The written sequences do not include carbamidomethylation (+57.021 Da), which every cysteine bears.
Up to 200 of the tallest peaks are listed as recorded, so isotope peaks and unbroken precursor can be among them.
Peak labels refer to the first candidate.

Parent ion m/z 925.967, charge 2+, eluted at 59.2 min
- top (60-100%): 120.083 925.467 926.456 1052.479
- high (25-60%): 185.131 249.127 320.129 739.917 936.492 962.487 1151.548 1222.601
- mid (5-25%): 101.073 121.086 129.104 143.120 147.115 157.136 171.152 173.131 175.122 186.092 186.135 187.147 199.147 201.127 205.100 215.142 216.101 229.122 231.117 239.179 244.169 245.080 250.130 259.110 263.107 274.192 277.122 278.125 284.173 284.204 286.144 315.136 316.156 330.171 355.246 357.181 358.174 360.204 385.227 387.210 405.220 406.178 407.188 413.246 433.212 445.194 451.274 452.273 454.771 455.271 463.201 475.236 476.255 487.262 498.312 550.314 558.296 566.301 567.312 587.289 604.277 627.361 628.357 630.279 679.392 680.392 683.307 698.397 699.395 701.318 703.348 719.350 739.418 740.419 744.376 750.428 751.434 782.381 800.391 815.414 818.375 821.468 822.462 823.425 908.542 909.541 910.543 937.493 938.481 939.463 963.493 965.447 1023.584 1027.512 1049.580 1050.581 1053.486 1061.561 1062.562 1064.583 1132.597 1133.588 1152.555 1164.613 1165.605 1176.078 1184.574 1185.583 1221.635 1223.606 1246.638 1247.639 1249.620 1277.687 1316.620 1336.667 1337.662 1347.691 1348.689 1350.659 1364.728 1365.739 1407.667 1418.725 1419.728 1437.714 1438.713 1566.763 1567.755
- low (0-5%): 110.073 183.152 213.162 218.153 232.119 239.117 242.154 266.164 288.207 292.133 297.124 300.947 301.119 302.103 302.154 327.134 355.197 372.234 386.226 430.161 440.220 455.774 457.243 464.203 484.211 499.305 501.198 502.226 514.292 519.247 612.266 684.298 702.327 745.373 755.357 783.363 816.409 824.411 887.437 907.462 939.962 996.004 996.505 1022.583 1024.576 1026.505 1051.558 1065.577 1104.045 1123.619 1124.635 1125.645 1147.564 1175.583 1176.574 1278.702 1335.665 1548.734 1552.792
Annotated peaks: y1 +K at 147.12; y2 +P at 244.17; y3 +Q at 372.23; y4 +D at 487.26; y5 +A at 558.30; y6 +W at 744.38; y7 +A at 815.41; y8 +F at 962.49; y9 +V at 1061.56; y10 +A at 1132.60; y11 +N at 1246.64; y12 +T at 1347.69; y13 +A at 1418.73; b2 +FD at 263.11; b3 +G at 320.13; b4 +I at 433.21; b7 +ATN at 719.35; y1-H2O at 129.10; b6-H2O at 587.29; a3 at 292.13; a4 at 405.22; internal-GIA at 242.15; internal-DGI at 286.14; internal-ADQ at 315.14; internal-DGIA at 357.18; internal-ATNA at 358.17; immonium Q at 101.07; immonium F at 120.08; immonium F iso1 at 121.09; y6 iso1 at 745.37; y8 iso1 at 963.49; y9 iso1 at 1062.56; y11 iso1 at 1247.64; y12 iso1 at 1348.69; y13 iso1 at 1419.73
Putative peptide: FDGIATNAVFAWADQPK
Conf.: confident
Modifications: none
Formula: C86H123N21O25
Theoretical neutral mass: 1849.8999 Da
Share of listed intensity explained: 20%
Protein match: Putative sugar-phosphate epimerase/isomerase (iolH, A0A1D2KWU2)
Measured neutral mass: 1849.919 Da
Stretches of unproven order: F1-D2
Probably co-isolated: SLDEGQAVSFDVEDGQR, charge 2, m/z 926.43; its peaks: y1 at 175.12; b2 at 201.13; b3 at 316.16; y3 at 360.20; y4 at 475.24; b5 at 502.23; y5 at 604.28; b6 at 630.28; b7 at 701.32; y6 at 703.35; b8 at 800.39; y7 at 818.38; y8 at 965.45; y9 at 1052.48; y10 at 1151.55; y13 at 1407.67

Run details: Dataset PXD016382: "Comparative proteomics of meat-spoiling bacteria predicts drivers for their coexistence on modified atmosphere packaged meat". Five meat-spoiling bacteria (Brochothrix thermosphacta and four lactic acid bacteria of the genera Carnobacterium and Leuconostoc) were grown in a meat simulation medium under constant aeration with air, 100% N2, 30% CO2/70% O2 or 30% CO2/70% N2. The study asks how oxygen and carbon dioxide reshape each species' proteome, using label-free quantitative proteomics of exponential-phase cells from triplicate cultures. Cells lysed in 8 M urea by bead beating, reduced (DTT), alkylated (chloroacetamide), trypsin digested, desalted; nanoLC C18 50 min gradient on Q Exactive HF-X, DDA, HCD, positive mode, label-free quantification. The proteins had been digested by trypsin. Peptides were fragmented with HCD and the spectra were recorded on Q Exactive HF-X.